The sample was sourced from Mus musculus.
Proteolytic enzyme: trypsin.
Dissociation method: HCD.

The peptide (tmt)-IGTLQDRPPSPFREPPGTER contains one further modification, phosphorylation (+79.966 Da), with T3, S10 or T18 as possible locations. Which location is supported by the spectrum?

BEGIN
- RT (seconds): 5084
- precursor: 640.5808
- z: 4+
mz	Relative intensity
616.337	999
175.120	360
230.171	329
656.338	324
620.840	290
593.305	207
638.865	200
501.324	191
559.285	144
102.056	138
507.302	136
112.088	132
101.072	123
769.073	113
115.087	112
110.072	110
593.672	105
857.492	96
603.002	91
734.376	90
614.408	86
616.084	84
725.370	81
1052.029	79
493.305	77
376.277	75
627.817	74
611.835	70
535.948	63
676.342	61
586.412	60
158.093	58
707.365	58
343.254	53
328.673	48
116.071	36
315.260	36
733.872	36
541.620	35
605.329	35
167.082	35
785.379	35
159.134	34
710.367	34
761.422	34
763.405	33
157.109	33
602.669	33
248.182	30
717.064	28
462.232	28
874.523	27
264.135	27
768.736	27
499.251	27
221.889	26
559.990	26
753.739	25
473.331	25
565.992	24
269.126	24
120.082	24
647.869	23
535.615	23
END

It is S10, and not T3, that fits b3 at 501.324, b7^2 at 507.302 and b6 at 857.492. The observation of y5 at 559.285, y10^2 at 593.305 and y6 at 656.338 is consistent with S10 and inconsistent with T18. The modified site is S10, giving (tmt)-IGTLQDRPPS(ph)PFREPPGTER.

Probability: 99%
Fragment matches: 101.072 immonium Q, 102.056 immonium E, 112.088 immonium R-17, 120.082 immonium F, 157.109 y1-18, 158.093 y1-17, 175.120 y1, 230.171 cleaved tag, 315.260 a1, 328.673 y6^2, 343.254 b1, 462.232 y4, 473.331 a3, 501.324 b3, 507.302 b7^2, 559.285 y5, 586.412 a4, 593.305 y10^2, 614.408 b4, 616.084 p-98^4, 627.817 y11-98^2, 638.865 b10-98^2, 656.338 y6, 676.342 y12-98^2, 785.379 y7, 857.492 b6